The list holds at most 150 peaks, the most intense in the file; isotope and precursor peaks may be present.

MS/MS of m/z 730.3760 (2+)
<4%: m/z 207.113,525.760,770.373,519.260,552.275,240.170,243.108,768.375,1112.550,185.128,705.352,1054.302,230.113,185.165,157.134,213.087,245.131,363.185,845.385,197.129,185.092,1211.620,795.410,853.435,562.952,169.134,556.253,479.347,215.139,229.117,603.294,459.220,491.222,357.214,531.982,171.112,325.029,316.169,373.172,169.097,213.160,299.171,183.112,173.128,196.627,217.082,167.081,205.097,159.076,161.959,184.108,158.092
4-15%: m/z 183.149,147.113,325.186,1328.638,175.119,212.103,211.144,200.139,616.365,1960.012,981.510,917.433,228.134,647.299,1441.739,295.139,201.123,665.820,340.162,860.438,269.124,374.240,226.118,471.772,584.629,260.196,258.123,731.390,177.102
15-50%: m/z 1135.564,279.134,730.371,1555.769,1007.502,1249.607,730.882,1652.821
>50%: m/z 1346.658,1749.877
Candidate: IPNGAFEDLENLK
Chance of being right: 99%
Calculated monoisotopic mass: 1458.7355 Da | Precursor error: +1.4 ppm | Intensity explained: 50% | Bonds covered: 9 of 12 | Organism: Mus musculus | Stretches of unproven order: G4-A5, E7-D8, L9-E10
Annotated peaks: y1 147.113, a2 183.149, int PN-CO 184.108, int NL-CO 200.139, int DL-CO 201.123, b2 211.144, int PN 212.103, int NL 228.134, int DL 229.117, int NGA 243.108, y2 260.196, int PNG 269.124, b3 325.186, int PNGA 340.162, y3-NH3 357.214, y3 374.240, y5 616.365, p^2+ 730.371, y7 860.438, y8 1007.502, y10 1135.564, y11 1249.607, y12-H2O 1328.638, y12 1346.658

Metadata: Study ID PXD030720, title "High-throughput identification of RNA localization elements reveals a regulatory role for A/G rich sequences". Sample from Mus musculus. Enzymatic digestion was performed using trypsin. Measurements were performed with Q Exactive HF as the instrument. Peaks come from MaxQuant's processed lists, in which most multiply charged fragments are given as 1+.